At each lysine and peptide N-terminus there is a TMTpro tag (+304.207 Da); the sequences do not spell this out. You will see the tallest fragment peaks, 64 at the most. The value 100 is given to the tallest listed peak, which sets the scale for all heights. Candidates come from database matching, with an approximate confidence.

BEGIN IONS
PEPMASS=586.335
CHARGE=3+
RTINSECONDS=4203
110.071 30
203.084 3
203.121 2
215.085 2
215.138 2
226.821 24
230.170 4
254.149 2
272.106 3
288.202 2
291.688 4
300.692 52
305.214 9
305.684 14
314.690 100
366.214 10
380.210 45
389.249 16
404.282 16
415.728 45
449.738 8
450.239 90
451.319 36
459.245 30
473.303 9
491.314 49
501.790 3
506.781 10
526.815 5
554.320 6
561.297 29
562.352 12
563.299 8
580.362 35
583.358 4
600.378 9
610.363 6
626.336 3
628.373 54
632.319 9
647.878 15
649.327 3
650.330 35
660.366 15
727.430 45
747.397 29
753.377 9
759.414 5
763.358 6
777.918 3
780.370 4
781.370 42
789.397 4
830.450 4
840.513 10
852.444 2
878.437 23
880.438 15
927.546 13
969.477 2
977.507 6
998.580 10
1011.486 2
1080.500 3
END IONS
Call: VSHMASLFEK
Estimated confidence: 99%
Calculated mass: 1755.9839 Da; Backbone bonds with an ion: 9 of 9; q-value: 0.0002; Source protein: mannose-1-phosphate guanylyltransferase (manC, Q6MJ44); Species: Bdellovibrio bacteriovorus; Residues the ladder does not order: none
Fragment annotation:
mz,ion
314.69,b3 2+
450.24,b6-H2O 2+
628.37,b3
491.31,b2
380.21,b4 2+
727.43,y3
415.73,b5 2+
451.32,y1
580.36,y2
459.25,b6 2+
110.07,Imm-H
404.28,b1
305.68,b3-H2O 2+
927.55,y5
562.35,y2-H2O
840.51,y4
506.78,b7-H2O 2+
998.58,y6
600.38,a3
305.21,intact tag
473.30,b2-H2O
610.36,b3-H2O
759.41,b4
830.45,b5
203.08,int MA
Probably co-isolated: EESMVMSVGDTLR, 3+, precursor 586.63. Ions: y2 288.20, y3 389.25, y5 561.30, b2 563.30, b3 650.33, y6 660.37, y7 747.40, b4 781.37, y8 878.44, b5 880.44, y9 977.51, b6 1011.49

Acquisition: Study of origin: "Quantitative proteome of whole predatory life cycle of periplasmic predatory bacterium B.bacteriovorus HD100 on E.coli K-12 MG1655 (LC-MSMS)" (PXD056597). Sample source (organism): Bdellovibrio bacteriovorus HD100. Sample conditions: strain: HD100 and K-12 MG1655; material: cell pellet; genotype: wild type; medium: Ca/HEPES buffer. Digestion: trypsin. Spectra were acquired on Orbitrap Fusion Lumos.